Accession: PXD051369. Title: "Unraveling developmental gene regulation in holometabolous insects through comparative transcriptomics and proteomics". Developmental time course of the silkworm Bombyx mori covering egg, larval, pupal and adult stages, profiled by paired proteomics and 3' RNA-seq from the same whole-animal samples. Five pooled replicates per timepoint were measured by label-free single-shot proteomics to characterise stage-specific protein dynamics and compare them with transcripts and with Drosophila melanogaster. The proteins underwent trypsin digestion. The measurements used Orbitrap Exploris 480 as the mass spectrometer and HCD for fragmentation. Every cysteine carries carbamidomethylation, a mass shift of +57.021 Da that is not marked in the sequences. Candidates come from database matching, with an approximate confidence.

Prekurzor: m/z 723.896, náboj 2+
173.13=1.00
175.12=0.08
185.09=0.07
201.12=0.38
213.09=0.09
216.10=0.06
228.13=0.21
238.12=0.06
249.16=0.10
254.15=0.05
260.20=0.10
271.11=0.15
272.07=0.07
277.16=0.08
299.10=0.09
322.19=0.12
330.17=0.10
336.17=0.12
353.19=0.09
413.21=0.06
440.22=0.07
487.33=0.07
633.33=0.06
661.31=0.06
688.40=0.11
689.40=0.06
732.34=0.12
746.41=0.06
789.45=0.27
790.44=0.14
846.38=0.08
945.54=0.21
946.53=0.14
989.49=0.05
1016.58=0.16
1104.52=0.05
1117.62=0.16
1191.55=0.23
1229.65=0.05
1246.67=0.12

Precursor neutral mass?
Subtract 1.00728 from the m/z and multiply the result by 2: 1445.777 Da.

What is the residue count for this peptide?
13 residues in total.

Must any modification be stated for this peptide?
Yes, the peptide is modified: formylation on K6.

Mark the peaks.
260.20 -> y2 +IK, 487.33 -> y4 +NI, 688.40 -> y6 +SN, 789.45 -> y7 +T, 945.54 -> y8 +K(fo), 1016.58 -> y9 +A, 1117.62 -> y10 +T, 1246.67 -> y11 +E, 201.12 -> b2 +SI, 330.17 -> b3 +E, 413.21 -> b4-H2O, 173.13 -> a2, 228.13 -> internal AK(fo)

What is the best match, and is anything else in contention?
SIETAK(fo)TSNNIIK, probability 90%

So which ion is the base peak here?
The identity of the m/z 173.13 peak is a2: the first 2 residues (SI), charge 1+, minus CO.

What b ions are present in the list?
b2 and b3.

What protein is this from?
Vitellogenin (VG, Q27309), residues 482 to 494; it is shared, with other genes numbering 1.

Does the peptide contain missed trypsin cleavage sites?
None were missed.